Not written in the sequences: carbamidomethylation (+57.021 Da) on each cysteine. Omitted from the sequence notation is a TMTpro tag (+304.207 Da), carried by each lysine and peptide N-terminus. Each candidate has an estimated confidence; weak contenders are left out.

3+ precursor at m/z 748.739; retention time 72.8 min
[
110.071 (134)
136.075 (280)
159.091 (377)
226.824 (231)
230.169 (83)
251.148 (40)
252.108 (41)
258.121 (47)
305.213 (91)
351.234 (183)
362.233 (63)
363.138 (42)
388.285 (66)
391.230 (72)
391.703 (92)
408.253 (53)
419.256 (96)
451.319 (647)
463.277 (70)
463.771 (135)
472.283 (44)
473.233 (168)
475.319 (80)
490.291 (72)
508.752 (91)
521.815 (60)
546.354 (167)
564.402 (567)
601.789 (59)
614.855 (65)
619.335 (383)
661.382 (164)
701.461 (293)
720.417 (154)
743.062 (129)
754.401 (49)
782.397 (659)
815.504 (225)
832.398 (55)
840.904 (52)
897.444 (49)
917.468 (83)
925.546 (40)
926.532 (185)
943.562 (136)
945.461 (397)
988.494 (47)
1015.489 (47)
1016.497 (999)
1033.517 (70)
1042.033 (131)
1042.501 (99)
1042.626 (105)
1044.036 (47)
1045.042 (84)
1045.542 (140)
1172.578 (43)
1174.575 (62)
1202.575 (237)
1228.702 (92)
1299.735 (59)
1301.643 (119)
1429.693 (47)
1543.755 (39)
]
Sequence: NAEYYAWVQNHLK
P(correct): 99%
Not ruled out: none found
Formula: C92[13C]14H156N22[15N]4O27 | Share of listed intensity explained: 76% | Bond coverage: 12 of 12 | Measured neutral mass: 2243.195 Da | Order not fixed by the main ion series: none
Fragment assignments: 451.32 y1; 564.40 y2; 701.46 y3; 351.23 y3++; 815.50 y4; 408.25 y4++; 943.56 y5; 472.28 y5++; 1042.63 y6; 521.82 y6++; 1228.70 y7; 614.86 y7++; 1299.74 y8; 419.26 b1; 490.29 b2; 619.34 b3; 782.40 b4; 945.46 b5; 1016.50 b6; 1202.58 b7; 1301.64 b8; 1429.69 b9; 1543.76 b10; 840.90 b11++; 897.44 b12++; 926.53 y5-NH3; 463.77 y5-NH3++; 832.40 b11-NH3++; 754.40 a4; 917.47 a5; 1174.58 a7; 743.06 precursor-NH3+++; 251.15 int. HL; 252.11 int. NH; 258.12 int. AW; 110.07 imm(H); 136.08 imm(Y); 159.09 imm(W); 305.21 intact tag

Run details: The enzyme used for digestion was trypsin. The spectra were recorded on Orbitrap Fusion Lumos.